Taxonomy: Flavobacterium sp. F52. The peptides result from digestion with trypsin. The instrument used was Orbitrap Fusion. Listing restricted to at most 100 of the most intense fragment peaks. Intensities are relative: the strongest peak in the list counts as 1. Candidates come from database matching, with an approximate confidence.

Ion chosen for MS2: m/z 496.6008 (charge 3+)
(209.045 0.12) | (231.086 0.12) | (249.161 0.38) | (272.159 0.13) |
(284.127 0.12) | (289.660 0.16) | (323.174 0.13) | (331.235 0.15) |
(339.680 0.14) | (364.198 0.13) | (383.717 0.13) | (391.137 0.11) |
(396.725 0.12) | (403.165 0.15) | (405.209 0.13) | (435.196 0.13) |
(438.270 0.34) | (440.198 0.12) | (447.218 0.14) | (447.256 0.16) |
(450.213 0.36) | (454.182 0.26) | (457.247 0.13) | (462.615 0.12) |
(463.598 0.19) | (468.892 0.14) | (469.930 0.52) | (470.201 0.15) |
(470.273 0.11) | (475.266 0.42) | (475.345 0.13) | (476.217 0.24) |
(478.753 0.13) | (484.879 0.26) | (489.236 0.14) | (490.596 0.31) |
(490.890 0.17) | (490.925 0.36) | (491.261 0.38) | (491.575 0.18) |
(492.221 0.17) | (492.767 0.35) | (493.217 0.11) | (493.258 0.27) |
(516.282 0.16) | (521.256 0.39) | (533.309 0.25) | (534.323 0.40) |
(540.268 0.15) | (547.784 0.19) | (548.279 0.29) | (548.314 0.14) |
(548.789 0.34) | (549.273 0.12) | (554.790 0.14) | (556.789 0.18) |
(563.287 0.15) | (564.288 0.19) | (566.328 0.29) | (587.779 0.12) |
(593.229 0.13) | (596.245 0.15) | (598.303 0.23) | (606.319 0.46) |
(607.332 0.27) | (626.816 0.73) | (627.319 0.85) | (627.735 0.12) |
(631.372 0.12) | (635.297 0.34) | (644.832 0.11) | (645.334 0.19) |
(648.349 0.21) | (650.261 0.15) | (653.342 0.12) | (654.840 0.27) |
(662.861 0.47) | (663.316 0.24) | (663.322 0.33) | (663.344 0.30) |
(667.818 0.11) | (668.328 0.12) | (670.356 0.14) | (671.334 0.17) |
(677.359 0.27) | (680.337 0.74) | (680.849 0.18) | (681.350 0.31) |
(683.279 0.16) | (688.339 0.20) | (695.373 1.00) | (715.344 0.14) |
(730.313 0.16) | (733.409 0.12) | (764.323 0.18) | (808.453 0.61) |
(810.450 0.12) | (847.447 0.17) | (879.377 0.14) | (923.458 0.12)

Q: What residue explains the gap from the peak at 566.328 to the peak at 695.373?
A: Gap 129.045: glutamate (E), residue mass 129.043.

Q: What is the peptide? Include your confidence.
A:
#1 KAGLYM[Oxidation]IEQYKK	very high

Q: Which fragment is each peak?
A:
339.680  y5-17^2
405.209  int(AGLY)
438.270  y3
475.266  precursor-64^3
490.596  precursor-18^3
490.925  precursor-17^3
491.261  precursor-17^3 13C
516.282  b5-17
533.309  b5
548.314  y4-18
566.328  y4
598.303  b10-18^2
644.832  y10^2
663.316  b6-17
671.334  b11^2
677.359  y5-18
680.337  b6
695.373  y5
808.453  y6

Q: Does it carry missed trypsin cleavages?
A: Yes, 2; the enzyme did not cut after K1 and K11.